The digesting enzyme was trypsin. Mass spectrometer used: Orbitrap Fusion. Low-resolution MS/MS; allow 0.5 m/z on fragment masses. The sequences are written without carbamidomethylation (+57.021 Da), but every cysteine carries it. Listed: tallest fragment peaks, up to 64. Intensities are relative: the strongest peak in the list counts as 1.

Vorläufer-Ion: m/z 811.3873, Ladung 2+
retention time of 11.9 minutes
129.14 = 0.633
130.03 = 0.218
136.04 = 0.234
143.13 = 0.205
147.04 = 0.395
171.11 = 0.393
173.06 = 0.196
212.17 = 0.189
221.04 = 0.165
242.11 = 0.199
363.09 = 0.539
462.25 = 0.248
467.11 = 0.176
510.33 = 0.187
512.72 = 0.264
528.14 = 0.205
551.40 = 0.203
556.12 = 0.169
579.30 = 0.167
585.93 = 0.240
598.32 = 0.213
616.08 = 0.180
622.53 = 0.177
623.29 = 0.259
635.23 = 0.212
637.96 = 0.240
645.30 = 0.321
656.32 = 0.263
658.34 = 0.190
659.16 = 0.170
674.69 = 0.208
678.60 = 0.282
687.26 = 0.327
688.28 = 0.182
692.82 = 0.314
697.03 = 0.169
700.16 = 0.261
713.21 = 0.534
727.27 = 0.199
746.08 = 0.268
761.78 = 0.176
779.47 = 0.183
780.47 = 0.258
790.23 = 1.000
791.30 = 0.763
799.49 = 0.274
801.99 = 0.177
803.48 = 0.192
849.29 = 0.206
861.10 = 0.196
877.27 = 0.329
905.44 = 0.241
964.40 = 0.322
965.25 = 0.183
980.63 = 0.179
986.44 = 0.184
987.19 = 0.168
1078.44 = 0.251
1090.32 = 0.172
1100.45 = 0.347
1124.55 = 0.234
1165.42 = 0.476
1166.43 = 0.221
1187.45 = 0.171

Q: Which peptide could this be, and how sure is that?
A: GLATNSNSSPGSSVSEK
Match confidence: 0.99

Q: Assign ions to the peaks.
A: y1 at 147.04 | y3 at 363.09 | y4 at 462.25 | y8 at 790.23 | y9 at 877.27 | y10 at 964.40 | y11 at 1078.44 | y12 at 1165.42 | b2 at 171.11 | b3 at 242.11 | b7 at 658.34 | b11 at 986.44 | y1-H2O at 129.14 | b8-H2O at 727.27 | a2 at 143.13 | y10 13C at 965.25 | y12 13C at 1166.43

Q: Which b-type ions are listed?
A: b2, b3, b7 and b11.

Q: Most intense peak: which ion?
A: m/z 790.23 = y8; the last 8 residues (PGSSVSEK), charge 1+.

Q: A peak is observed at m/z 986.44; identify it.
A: The peak at m/z 986.44 is b11: the first 11 residues (GLATNSNSSPG), charge 1+.